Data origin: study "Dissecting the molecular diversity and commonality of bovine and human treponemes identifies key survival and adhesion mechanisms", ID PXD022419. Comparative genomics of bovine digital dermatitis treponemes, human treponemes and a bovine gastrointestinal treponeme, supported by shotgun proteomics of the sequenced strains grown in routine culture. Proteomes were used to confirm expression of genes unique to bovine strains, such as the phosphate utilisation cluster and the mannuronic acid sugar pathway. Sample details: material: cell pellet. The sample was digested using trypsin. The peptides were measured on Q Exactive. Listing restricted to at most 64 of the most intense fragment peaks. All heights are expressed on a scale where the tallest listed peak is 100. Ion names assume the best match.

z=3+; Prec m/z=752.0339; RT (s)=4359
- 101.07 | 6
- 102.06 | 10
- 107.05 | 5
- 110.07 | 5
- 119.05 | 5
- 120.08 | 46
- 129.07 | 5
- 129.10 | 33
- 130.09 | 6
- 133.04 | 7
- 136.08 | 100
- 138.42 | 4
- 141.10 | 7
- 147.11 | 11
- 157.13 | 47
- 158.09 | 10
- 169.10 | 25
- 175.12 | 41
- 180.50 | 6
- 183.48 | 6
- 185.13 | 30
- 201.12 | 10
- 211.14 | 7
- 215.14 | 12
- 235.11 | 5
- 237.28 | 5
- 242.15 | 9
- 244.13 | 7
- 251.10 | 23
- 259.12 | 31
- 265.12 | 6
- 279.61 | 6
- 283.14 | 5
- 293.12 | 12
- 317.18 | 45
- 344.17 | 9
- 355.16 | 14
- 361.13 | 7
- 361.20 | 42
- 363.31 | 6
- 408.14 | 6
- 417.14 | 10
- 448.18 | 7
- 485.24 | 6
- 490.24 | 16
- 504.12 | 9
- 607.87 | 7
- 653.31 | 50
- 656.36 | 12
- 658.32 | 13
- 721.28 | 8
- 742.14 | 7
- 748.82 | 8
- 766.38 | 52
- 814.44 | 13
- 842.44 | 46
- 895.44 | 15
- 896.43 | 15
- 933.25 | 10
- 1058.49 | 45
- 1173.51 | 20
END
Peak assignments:
175.12	y1 +R
361.20	y2 +W
490.24	y3 +E
653.31	y4 +Y
766.38	y5 +I
895.44	y6 +E
1058.49	y7 +Y
1173.51	y8 +D
185.13	b2 +AI
656.36	b6
842.44	b7 +W
158.09	y1-NH3
344.17	y2-NH3
157.13	a2
814.44	a7
141.10	PA-CO internal
169.10	PA internal
265.12	YE-CO internal
293.12	YE internal
355.16	PAAD internal
408.14	DYE internal
102.06	immonium E
136.08	immonium Y
Ranked matches: {"AILKDDWPAADYEIYEWR": "99%"}
Mods: none
Elemental formula: C106H148N24O31
Monoisotopic mass: 2253.0742 Da
Intensity explained: 60%
Backbone bonds with an ion: 11 of 17
Protein: Bacterial repeat domain-containing protein (HMPREF9195_01529, A0AA87TEI9)
Location: 304-321
Precursor neutral mass: 2253.080 Da